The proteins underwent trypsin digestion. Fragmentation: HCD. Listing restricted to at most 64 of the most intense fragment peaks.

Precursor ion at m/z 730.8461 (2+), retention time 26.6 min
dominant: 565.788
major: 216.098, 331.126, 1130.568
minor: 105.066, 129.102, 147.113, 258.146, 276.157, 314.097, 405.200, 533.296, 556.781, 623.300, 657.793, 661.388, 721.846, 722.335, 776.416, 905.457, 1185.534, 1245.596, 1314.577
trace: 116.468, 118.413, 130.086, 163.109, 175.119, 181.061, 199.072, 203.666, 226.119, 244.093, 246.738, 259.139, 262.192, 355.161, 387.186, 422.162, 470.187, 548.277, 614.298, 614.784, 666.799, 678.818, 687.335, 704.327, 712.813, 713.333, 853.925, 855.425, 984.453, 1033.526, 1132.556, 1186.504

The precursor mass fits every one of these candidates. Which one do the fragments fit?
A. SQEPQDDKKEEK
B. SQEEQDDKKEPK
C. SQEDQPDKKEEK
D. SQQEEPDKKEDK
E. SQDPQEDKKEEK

Candidate E.

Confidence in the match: 99%
Peak labels: 129.102 [y1-H2O]; 130.086 [y1-NH3]; 147.113 [y1]; 199.072 [b2-NH3]; 216.098 [b2]; 226.119 [int(PQ)]; 244.093 [int(QD)]; 258.146 [y2-H2O]; 276.157 [y2]; 314.097 [b3-NH3]; 331.126 [b3]; 355.161 [int(PQE)]; 387.186 [y3-H2O]; 405.200 [y3]; 470.187 [int(DPQE)]; 533.296 [y4]; 556.781 [y9-H2O(2+)]; 565.788 [y9(2+)]; 614.298 [y10-H2O(2+)]; 614.784 [y10-NH3(2+)]; 623.300 [y10(2+)]; 657.793 [b11(2+)]; 661.388 [y5]; 678.818 [y11-NH3(2+)]; 687.335 [y11(2+)]; 721.846 [parent-H2O(2+)]; 722.335 [parent-NH3(2+)]; 776.416 [y6]; 905.457 [y7]; 1033.526 [y8]; 1130.568 [y9]; 1185.534 [b10]; 1245.596 [y10]; 1314.577 [b11]